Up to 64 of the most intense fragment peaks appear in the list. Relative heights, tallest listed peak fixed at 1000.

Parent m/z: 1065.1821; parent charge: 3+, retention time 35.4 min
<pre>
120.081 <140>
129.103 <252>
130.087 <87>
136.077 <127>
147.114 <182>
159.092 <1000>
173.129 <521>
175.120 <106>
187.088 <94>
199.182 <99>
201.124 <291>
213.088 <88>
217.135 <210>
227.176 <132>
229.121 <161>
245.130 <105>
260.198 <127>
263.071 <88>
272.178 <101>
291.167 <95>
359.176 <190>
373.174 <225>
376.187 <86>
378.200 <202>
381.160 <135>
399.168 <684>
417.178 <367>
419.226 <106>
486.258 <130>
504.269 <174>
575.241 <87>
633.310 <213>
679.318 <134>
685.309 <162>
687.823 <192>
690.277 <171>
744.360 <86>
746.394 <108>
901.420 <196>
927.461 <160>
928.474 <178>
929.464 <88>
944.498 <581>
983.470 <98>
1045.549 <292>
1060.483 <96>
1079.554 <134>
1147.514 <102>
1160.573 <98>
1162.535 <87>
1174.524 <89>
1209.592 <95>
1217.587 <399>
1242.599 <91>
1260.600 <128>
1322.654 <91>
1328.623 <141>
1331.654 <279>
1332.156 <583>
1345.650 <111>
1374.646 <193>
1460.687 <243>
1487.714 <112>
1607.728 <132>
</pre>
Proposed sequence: SLGDIDSEKDSLNIVM[Oxidation]DQGDTPTLEEDLK [high]
Chemical formula: C132H217N33O56S | Intensity explained: 49% | Backbone bonds with an ion: 20 of 28 | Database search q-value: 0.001 | Source protein: Triacylglycerol hydrolase DDHD2 (DDHD2, O94830) | Protein positions: 367-395 | Observed mass: 3192.524 Da | Order not shown by the fragments: S1-L2, G3-D4, D6-D10, P22-T23, E26-D27
Marked peaks: 944.498: y8 | 173.129: a2 | 1217.587: y11 | 1045.549: y9 | 201.124: b2 | 129.103: y1-H2O | 1460.687: y13 | 373.174: b4 | 633.310: y5 | 1374.646: b13 | 687.823: b13^2+ | 147.114: y1 | 504.269: y4 | 685.309: int PTLEED | 229.121: int DI | 927.461: y8-NH3 | 1328.623: y12-NH3 | 679.318: b13-NH3^2+ | 1607.728: y14 | 486.258: b5 | 1260.600: b12 | 260.198: y2 | 1487.714: b14 | 1345.650: y12 | 746.394: y6 | 1147.514: b11 | 1160.573: y10 | 1060.483: b10 | 1242.599: b12-H2O | 263.071: int M[Oxidation]D | 130.087: y1-NH3 | 744.360: b14^2+

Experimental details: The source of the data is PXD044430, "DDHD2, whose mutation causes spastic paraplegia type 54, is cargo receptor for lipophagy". Species of origin: Homo sapiens. Sample conditions: strain: 293T; material: cell lysate; genotype: FLAG-DDHD2 overexpression; treatment: oleic acid; extract: anti-FLAG immunoprecipitation. Enzyme used for proteolysis: trypsin. The peptide ions were fragmented by HCD; the mass spectrometer was Orbitrap Fusion Lumos.